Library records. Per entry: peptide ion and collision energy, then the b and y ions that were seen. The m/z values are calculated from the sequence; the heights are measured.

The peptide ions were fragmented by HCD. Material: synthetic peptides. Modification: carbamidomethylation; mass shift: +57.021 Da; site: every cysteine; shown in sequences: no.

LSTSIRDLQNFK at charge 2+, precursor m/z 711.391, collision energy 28
147.113[50] y1
294.181[100] y2
408.224[50] y3
611.333[50] y10(2+)
649.367[50] y5
654.849[50] y11(2+)
773.415[100] b7
1014.558[100] b9
1128.601[100] b10
1275.669[50] b11

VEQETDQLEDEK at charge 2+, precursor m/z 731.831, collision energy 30
147.113[14] y1
229.118[75] b2
276.155[33] y2
357.177[35] b3
391.182[44] y3
486.219[18] b4
489.225[4] y8(2+)
520.225[51] y4
587.267[5] b5
617.775[19] y10(2+)
633.309[45] y5
682.297[3] y11(2+)
702.294[7] b6
761.368[33] y6
830.353[1] b7
876.395[57] y7
943.437[4] b8
977.442[100] y8
1106.485[79] y9
1234.543[44] y10
1363.586[8] y11

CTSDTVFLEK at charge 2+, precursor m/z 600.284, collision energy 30
147.113[29] y1
262.086[31] b2
276.155[19] y2
349.118[5] b3
389.239[23] y3
464.145[2] b4
536.308[39] y4
635.376[10] y5
736.424[22] y6
851.451[21] y7
938.483[100] y8
1039.531[24] y9

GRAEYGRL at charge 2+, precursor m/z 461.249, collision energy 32
132.102[20] y1
214.130[30] b2
345.224[10] y3
395.701[40] b7(2+)
414.210[50] b4
508.288[60] y4
577.273[40] b5
634.294[40] b6
637.330[40] y5
708.367[100] y6